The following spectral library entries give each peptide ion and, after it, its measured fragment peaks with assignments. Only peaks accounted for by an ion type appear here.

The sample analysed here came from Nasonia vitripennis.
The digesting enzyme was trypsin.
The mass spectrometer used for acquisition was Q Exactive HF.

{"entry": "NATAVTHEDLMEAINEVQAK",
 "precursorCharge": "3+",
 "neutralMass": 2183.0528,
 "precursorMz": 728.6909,
 "MZ": [158.092,171.112,186.087,201.123,218.149,228.133,261.090,328.195,329.181,332.127,340.159,343.161,346.207,357.176,445.274,461.205,574.322,671.334,688.360,801.446,872.485,939.412,949.451,999.988,1000.495,1001.521,1035.487,1052.501,1132.555,1183.552,1312.585,1383.613],
 "abundance": [38,11,31,14,22,22,14,12,13,12,12,11,28,10,28,11,25,11,100,54,53,29,10,13,21,42,10,67,14,32,14,20],
 "ann": ["a2","int. AV","b2","y2-NH3","y2","int. IN","int. ME","y3-H2O","y3-NH3","int. MEA","b4-H2O","int. NEV","y3","int. INE","y4","b9-H2O++","y5","y6-NH3","y6","y7","y8","b9","y17++","y18++","y18++ isotope","y9","b10-NH3","b10","y10","b11","b12","b13"]}
Estimated confidence: secure

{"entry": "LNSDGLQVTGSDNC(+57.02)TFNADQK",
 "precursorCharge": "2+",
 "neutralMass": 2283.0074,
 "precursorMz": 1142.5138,
 "MZ": [202.082,228.134,257.160,258.144,275.171,286.138,299.170,341.217,373.170,390.197,430.192,459.217,461.232,469.203,470.187,487.210,572.306,575.276,582.287,583.271,598.245,600.300,710.343,711.335,722.346,728.353,810.398,823.401,827.419,983.424,1097.466,1133.514,1133.982,1212.487,1299.532,1356.542,1439.581,1440.552,1457.594,1539.653,1556.665,1667.703,1684.717,1854.801],
 "abundance": [5,12,7,15,15,5,9,6,7,16,6,6,13,5,10,12,12,26,7,11,6,12,9,12,14,11,13,14,9,9,15,6,5,13,13,55,5,11,100,7,48,18,21,5],
 "ann": ["int. NS","b2","y2-H2O","y2-NH3","y2","int. DGL","int. GLQ","int. LQV","y3-NH3","y3","b4","a5","y4","b5-H2O","b5-NH3","b5","a6","y5","b6-H2O","b6-NH3","y10-NH3++","b6","b7-H2O","b7-NH3","y6","b7","b8-NH3","y7","b8","y8","y9","prec-H2O++","prec-NH3++","y10","y11","y12","y13-H2O","y13-NH3","y13","y14-NH3","y14","y15-NH3","y15","y17"]}
Estimated confidence: secure

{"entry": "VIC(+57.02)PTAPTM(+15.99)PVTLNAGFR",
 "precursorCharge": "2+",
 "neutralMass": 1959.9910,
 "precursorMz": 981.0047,
 "MZ": [175.119,181.097,185.165,199.108,213.160,252.134,270.145,341.128,359.137,373.190,430.174,624.319,642.328,660.343,677.374,695.862,762.909,763.413,778.420,794.910,842.929,874.923,974.542,1057.578,1121.584,1255.678,1319.677,1326.721,1491.763,1524.815,1588.814],
 "abundance": [10,8,19,5,17,12,10,12,14,37,18,10,14,26,6,11,6,7,14,29,6,15,66,6,9,79,100,9,6,26,37],
 "ann": ["y1","int. PT-H2O","a2","int. PT","b2","int. PTA-H2O","int. PTA","int. C(+57.02)PT-H2O","int. C(+57.02)PT","b3","int. C(+57.02)PTA","b6-H2O","b6","y12++","y6","y13++","y15-CH4SO++","y15-CH4SO++ isotope","y7","y15++","y16-CH4SO++","y16++","y9","y10-CH4SO","y10","y12-CH4SO","y12","y13-CH4SO","y14","y15-CH4SO","y15"]}
Estimated confidence: secure

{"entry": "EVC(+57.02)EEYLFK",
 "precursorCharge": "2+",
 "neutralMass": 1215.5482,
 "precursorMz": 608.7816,
 "MZ": [84.045,84.081,86.097,102.055,120.081,129.102,130.086,133.043,136.075,147.112,201.123,211.108,229.117,259.091,262.085,276.170,290.080,294.180,371.136,407.264,419.124,422.154,485.715,494.724,500.178,570.327,582.186,629.220,699.369,810.398,828.412,988.443],
 "abundance": [4,12,41,7,19,21,13,38,16,26,100,10,21,4,5,2,11,24,11,11,12,3,6,13,5,15,7,5,16,4,21,28],
 "ann": ["imm E-H2O","imm K-NH3","imm L/I","a1","imm F","y1-H2O","y1-NH3","imm C(cam)","imm Y","y1","a2","b2-H2O","b2","int. EE","int. C(+57.02)E-CO","y2-H2O","int. C(+57.02)E","y2","b3-H2O","y3","int. C(+57.02)EE","int. EEY","y7-H2O++","y7++","b4-H2O","y4","int. C(+57.02)EEY","b5-H2O","y5","y6-H2O","y6","y7"]}
Estimated confidence: secure

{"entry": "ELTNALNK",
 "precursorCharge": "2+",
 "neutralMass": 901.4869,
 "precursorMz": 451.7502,
 "MZ": [74.060,84.045,84.081,86.097,87.055,102.055,129.102,130.086,147.112,215.139,225.122,243.133,244.129,261.155,287.133,326.171,374.241,445.276,511.253,542.288,559.319,660.366],
 "abundance": [28,10,18,100,9,10,74,10,22,42,6,7,10,29,8,7,12,20,13,7,17,21],
 "ann": ["imm T","imm E-H2O","imm K-NH3","imm L/I","imm N","a1","y1-H2O","y1-NH3","y1","a2","b2-H2O","b2","y2-NH3","y2","int. TNA","b3-H2O","y3","y4","b5-H2O","y5-NH3","y5","y6"]}
Estimated confidence: secure

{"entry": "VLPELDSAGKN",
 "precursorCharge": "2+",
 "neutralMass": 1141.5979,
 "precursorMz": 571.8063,
 "MZ": [84.045,84.081,86.097,87.056,88.040,102.055,133.060,185.164,186.123,199.107,213.159,215.139,227.102,230.113,243.134,318.177,340.185,455.212,457.215,465.728,476.246,591.271,613.279,704.357,833.399,930.449],
 "abundance": [8,23,87,4,4,12,16,70,14,18,26,6,32,3,6,3,9,13,10,100,12,10,4,26,11,42],
 "ann": ["imm E-H2O","imm K-NH3","imm L/I","imm N","imm D","imm E","y1","a2","int. GK","int. PE-CO","b2","int. EL-CO","int. PE","y5-NH3++","int. EL","y3","int. LPE","int. PELD","y9-NH3++","y9++","y5","y6","int. PELDSA","y7","y8","y9"]}
Estimated confidence: secure